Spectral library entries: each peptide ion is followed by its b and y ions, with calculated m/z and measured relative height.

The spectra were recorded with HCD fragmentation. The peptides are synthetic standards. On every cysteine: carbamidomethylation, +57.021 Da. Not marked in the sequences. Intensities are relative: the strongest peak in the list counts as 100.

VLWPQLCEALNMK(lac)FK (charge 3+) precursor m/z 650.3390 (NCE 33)
147.1128	68	y1
213.1598	36	b2
294.1812	64	y2
494.2973	59	y3
625.3378	52	y4
739.3807	100	y5
852.4648	77	y6
923.5019	20	y7

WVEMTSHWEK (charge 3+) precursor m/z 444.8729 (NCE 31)
147.1128	100	y1
231.6210	2	y3++
276.1554	20	y2
286.1550	20	b2
300.1505	22	y4++
343.6665	16	y5++
394.1903	29	y6++
415.1976	7	b3
459.7105	30	y7++
462.2347	66	y3
524.2318	11	y8++
529.2316	7	b8++
573.7661	33	y9++
593.7529	3	b9++
599.2936	21	y4
686.3256	56	y5
787.3734	70	y6
871.3767	3	b7
918.4138	76	y7
1047.4564	16	y8
1057.4561	1	b8

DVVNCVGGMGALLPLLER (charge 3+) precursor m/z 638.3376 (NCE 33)
175.1190	36	y1
215.1026	16	b2
314.1949	16	y5++
428.2140	8	b4
627.3824	100	y5
740.4665	14	y6
801.3560	10	b8
853.5505	9	y7
981.6091	9	y9
1060.4551	8	b11